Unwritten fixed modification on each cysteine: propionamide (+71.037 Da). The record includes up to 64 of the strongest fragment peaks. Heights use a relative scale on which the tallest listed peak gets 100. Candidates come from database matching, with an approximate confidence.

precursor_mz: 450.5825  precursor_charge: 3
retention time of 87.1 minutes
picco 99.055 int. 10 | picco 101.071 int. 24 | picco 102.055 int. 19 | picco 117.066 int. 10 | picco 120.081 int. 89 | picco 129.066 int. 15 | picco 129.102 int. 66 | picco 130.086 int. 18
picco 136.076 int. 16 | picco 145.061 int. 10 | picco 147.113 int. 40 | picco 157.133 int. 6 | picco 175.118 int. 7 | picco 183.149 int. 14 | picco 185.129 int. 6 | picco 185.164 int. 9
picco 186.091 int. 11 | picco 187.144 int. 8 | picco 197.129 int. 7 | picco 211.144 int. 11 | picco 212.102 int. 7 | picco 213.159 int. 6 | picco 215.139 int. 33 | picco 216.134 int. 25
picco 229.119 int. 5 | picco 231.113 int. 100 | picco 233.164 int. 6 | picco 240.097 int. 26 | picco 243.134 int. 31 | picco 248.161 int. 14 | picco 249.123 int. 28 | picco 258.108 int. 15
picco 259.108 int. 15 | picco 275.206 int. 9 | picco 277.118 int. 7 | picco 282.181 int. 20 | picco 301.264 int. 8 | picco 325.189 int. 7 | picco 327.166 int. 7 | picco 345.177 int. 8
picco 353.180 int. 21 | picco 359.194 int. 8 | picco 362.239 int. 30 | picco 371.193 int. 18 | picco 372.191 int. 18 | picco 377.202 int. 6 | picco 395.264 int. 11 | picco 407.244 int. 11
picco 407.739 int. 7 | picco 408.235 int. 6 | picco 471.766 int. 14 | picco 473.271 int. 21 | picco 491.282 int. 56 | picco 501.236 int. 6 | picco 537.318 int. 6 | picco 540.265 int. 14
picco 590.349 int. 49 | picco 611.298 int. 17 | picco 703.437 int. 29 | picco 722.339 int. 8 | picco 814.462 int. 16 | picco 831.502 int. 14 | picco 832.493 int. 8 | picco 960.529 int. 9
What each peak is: 147.113: y1, 275.206: y2, 362.239: y3, 491.282: y4, 590.349: y5, 703.437: y6, 831.502: y7, 960.529: y8, 537.318: y9^2+, 277.118: b2, 129.102: y1-H2O, 130.086: y1-NH3, 473.271: y4-H2O, 814.462: y7-NH3, 407.244: y7-H2O^2+, 407.739: y7-NH3^2+, 471.766: y8-H2O^2+, 259.108: b2-H2O, 372.191: b3-H2O, 501.236: b4-H2O, 102.055: a1, 249.123: a2, 185.164: LV-CO internal, 213.159: LV internal, 215.139: LE-CO internal, 216.134: SK internal, 229.119: VE internal, 240.097: EQ-H2O internal, 243.134: LE internal, 258.108: EQ internal, 327.166: ESK-H2O internal, 345.177: ESK internal, 353.180: LEQ-H2O internal, 371.193: LEQ internal, 101.071: immonium Q, 120.081: immonium F
Candidate: EFLEQLVESKK
ID confidence: very high
PTMs: none
Calculated mass: 1348.7238 Da
Explained intensity: 68%
Bond coverage: 9 of 10
Measured neutral mass: 1348.726 Da
Specificity: one end was not made by the enzyme

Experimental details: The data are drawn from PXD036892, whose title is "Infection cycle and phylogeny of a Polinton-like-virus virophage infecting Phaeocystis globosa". The study isolates and characterises a virophage (PgVV-14T) that co-infects the alga Phaeocystis globosa together with the giant virus PgV-14T. Proteomics was done on purified viral particles, a virophage-only lysate, and infected versus control cells at early, middle and late infection (4, 6 and 8 h). Enzyme: trypsin. Which fragmentation method? HCD.